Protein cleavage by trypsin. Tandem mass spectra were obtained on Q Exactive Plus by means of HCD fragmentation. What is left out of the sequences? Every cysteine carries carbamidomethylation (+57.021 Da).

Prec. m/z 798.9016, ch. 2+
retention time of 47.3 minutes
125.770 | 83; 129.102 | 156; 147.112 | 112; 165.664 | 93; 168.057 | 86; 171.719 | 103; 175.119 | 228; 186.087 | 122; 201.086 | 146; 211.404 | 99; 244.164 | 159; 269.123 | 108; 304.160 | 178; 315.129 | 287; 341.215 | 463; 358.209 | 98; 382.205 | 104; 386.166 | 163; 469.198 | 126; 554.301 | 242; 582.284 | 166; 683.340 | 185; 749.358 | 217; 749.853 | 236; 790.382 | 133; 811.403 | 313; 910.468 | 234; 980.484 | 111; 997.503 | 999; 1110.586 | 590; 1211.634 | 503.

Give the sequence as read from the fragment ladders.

Since the precursor at m/z 798.9016 has charge 2+, its neutral mass is 1595.789 Da.

Take water plus a proton (19.018) as the start and read the y series from the C-terminus:
y1 175.119: +156.101 = R
y2 304.160: +129.041 = E
y4 554.301: +250.141 = a gap (could be H + L/I, in either order)
y5 683.340: +129.039 = E
y6 811.403: +128.063 = Q
y7 910.468: +99.065 = V
y8 997.503: +87.035 = S
y9 1110.586: +113.083 = L/I
y10 1211.634: +101.048 = T
The last y ion falls 385.16 short of MH+, which corresponds to an unassigned stretch

The b series is read from the N-terminus and starts from a proton (1.007):
b2 201.086: +200.079 = a gap (could be A + E, in either order)
b3 315.129: +114.043 = N
b4 386.166: +71.037 = A

Together the steps give {200.079}NATLSVQE{250.141}ER, with each open stretch written as its mass. I and L are not distinguished.

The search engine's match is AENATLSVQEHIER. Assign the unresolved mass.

200.079 = AE (calculated 200.080)
250.141 = HI (calculated 250.143)
Whole peptide: calculated 1595.790 Da, measured 1595.789.

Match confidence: 0.99
Identified fragments: 997.503 (y8), 1110.586 (y9), 1211.634 (y10), 811.403 (y6), 315.129 (b3), 554.301 (y4), 910.468 (y7), 175.119 (y1), 683.340 (y5), 304.160 (y2), 582.284 (b6-H2O), 386.166 (b4), 201.086 (b2), 790.382 (prec-NH3^2+), 469.198 (b5-H2O), 186.087 (int(NA)), 980.484 (y8-NH3)